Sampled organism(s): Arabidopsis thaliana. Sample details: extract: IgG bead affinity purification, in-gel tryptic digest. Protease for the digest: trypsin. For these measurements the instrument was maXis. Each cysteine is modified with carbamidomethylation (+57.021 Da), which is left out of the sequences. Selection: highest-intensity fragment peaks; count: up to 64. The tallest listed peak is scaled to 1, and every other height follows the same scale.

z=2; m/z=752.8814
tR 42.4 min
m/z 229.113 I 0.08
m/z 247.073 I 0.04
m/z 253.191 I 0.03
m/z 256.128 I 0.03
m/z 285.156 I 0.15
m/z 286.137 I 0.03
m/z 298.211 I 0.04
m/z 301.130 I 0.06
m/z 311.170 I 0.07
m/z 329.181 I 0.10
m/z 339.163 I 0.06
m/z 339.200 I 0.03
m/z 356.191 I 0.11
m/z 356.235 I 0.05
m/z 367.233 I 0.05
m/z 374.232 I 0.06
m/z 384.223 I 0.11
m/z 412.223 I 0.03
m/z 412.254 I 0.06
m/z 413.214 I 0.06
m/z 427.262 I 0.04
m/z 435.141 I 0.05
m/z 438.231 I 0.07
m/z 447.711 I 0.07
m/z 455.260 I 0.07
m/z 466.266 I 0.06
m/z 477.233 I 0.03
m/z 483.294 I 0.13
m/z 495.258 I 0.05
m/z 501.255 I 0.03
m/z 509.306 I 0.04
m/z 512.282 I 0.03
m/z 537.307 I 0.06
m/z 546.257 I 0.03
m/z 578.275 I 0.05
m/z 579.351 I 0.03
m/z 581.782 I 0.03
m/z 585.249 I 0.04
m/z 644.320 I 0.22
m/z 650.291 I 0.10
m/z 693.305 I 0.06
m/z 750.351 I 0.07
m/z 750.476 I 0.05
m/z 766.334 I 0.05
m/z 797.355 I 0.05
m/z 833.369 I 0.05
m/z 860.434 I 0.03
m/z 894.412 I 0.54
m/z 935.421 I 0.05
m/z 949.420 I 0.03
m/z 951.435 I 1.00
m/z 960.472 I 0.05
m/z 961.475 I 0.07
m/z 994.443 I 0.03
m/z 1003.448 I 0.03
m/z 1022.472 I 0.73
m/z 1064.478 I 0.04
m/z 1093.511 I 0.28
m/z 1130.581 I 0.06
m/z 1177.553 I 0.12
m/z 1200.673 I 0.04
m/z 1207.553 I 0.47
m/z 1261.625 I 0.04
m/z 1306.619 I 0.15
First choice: VVVNAAGPFCDSIR, near certain, 99%
Modified residues: only the fixed ones | Mass error: -1.4 ppm | Explained intensity: 62% | Protein match: Glycerol-3-phosphate dehydrogenase SDP6, mitochondrial (SDP6, Q9SS48) | Protein's organism: Arabidopsis thaliana | Measured neutral mass: 1503.748 Da | Residues the ladder does not order: C10-R14
Marked peaks: int VNA (285.156); b3 (298.211); int VNAA (356.191); int VVNA (384.223); b4 (412.254); y7 2+ (447.711); b5-NH3 (466.266); b5 (483.294); b6-NH3 (537.307); y5 (650.291); y6 (797.355); y7 (894.412); y8 (951.435); y9 (1022.472); y10 (1093.511); y11 (1207.553); y12 (1306.619)